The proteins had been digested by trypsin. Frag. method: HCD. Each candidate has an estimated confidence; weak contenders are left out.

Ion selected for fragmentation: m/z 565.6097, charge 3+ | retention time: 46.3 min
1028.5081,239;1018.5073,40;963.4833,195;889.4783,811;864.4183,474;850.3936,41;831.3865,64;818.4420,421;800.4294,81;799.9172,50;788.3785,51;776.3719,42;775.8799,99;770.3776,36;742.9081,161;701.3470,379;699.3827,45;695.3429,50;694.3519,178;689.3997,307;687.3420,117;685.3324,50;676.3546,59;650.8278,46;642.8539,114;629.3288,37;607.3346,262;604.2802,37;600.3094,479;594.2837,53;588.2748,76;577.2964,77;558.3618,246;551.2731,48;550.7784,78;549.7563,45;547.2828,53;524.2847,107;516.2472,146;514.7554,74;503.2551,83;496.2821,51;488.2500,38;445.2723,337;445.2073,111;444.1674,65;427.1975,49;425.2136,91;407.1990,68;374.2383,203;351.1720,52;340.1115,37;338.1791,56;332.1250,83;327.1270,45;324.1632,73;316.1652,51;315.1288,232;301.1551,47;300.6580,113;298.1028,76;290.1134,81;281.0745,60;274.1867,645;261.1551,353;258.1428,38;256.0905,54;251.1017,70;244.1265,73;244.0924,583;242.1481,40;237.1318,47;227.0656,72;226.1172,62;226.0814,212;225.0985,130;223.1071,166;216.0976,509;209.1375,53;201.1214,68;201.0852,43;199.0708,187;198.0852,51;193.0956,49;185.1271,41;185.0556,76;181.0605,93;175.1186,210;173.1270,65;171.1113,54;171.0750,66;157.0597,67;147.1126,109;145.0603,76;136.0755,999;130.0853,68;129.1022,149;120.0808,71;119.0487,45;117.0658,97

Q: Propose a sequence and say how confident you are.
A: GSYSLSHVYTPNDVR (confidence 0.99)

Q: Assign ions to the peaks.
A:
* 136.08 = imm. Y
* 274.19 = y2
* 600.31 = y5
* 864.42 = y7
* 701.35 = y6
* 175.12 = y1
* 963.48 = y8
* 694.35 = y12^2
* 300.66 = y5^2
* 775.88 = y13^2
* 117.07 = a2
* 425.21 = internal-SLSH
* 503.26 = y4
* 290.11 = b3-H2O
* 550.78 = y9^2
* 145.06 = b2
* 324.16 = internal-SHV
* 407.20 = b8-H2O^2
* 831.39 = b8
* 338.18 = internal-LSH
* 594.28 = y10^2
* 650.83 = y11^2
* 327.13 = internal-PND

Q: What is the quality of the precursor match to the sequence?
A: The theoretical value, m/z 565.6093, yields a relative error of +0.7 ppm.